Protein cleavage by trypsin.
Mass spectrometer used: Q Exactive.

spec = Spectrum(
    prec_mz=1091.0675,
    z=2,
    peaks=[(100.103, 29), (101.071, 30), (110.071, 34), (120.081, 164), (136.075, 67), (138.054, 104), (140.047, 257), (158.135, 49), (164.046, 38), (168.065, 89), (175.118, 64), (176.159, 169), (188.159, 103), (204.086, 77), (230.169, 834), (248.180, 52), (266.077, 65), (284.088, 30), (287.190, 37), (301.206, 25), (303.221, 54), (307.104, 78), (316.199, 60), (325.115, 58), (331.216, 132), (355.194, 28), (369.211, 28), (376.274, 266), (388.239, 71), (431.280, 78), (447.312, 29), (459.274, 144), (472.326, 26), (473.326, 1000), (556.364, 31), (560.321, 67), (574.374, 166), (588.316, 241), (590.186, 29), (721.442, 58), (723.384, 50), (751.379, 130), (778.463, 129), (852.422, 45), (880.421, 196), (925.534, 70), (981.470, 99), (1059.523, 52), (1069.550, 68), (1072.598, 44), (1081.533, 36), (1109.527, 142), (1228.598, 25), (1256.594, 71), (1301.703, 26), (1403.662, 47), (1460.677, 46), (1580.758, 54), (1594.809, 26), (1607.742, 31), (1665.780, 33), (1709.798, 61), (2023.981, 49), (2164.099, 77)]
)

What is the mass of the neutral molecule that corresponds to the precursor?
By the relation M = (m/z − 1.00728) × 2, M is 2180.120 Da.

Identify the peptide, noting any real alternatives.
(tmt)-TGAEYETQFFGFTPK(tmt)
Reliability: near certain, 99%
Alternative assignments: none

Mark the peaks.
[(376.274, "y1+"), (473.326, "y2+"), (574.374, "y3+"), (721.442, "y4+"), (778.463, "y5+"), (925.534, "y6+"), (1072.598, "y7+"), (1301.703, "y9+"), (331.216, "b1+"), (388.239, "b2+"), (459.274, "b3+"), (588.316, "b4+"), (751.379, "b5+"), (880.421, "b6+"), (981.470, "b7+"), (1109.527, "b8+"), (1256.594, "b9+"), (1403.662, "b10+"), (1460.677, "b11+"), (1607.742, "b12+"), (556.364, "y3-H2O+"), (303.221, "a1+"), (431.280, "a3+"), (560.321, "a4+"), (723.384, "a5+"), (852.422, "a6+"), (1081.533, "a8+"), (1228.598, "a9+"), (101.071, "imm(Q)"), (120.081, "imm(F)"), (136.075, "imm(Y)"), (230.169, "cleaved tag")]

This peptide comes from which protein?
Protein MIS12 homolog (NEMVEDRAFT_v1g246128, A7SM34), residues 9 to 23.